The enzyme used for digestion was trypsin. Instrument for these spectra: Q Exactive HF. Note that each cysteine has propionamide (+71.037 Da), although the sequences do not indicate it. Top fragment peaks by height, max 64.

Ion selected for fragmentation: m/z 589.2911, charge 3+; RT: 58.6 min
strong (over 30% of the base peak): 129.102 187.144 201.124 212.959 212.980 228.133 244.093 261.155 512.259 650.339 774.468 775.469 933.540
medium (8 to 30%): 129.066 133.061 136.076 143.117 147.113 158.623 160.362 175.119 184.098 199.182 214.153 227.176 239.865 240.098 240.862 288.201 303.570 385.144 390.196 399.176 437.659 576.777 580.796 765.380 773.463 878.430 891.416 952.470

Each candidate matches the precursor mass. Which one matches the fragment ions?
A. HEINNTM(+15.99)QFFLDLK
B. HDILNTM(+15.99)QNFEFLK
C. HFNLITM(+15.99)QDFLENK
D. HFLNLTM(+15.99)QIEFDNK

Option C: HFNLITM(+15.99)QDFLENK. Matches among the b and y ions: 1 for A, 1 for B, 7 for C and 4 for D.

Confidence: 99%
Interpreted peaks:
  129.102 y1-H2O
  147.113 y1
  261.155 y2
  390.196 y3
  399.176 b3
  512.259 b4
  650.339 y5
  765.380 y6